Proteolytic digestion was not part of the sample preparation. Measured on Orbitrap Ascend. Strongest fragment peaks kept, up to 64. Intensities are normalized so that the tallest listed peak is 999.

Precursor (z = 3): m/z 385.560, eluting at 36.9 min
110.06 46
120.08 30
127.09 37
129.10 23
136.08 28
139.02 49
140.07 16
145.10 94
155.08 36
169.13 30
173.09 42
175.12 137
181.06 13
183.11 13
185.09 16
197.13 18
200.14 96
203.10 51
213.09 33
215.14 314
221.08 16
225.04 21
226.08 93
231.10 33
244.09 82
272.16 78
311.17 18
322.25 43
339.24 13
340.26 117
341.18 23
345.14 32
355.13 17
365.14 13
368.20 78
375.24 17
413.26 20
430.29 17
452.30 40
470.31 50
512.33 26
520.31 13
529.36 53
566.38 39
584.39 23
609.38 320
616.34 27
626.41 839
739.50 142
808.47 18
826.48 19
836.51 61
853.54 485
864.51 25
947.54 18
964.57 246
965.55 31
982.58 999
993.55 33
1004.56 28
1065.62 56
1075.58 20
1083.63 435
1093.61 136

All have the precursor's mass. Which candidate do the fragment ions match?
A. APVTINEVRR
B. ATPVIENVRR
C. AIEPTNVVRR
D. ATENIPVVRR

ATENIPVVRR, choice D. Matched b and y ion counts: 3 for A, 5 for B, 4 for C and 9 for D.

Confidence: 0.99
Identified fragments: a2 (145.10); b2-H2O (155.08); internal PV-CO (169.13); b2 (173.09); y1 (175.12); internal PV (197.13); internal TE-CO (203.10); internal TE-H2O (213.09); internal EN-H2O (226.08); internal TE (231.10); internal EN (244.09); internal TEN (345.14); y3-NH3 (413.26); y3 (430.29); internal PVVR (452.30); y4-NH3 (512.33); y4 (529.36); y5-NH3 (609.38); y5 (626.41); y6 (739.50); y7-NH3 (836.51); y7 (853.54); y8-H2O (964.57); y8-NH3 (965.55); y8 (982.58); y9-H2O (1065.62); y9 (1083.63)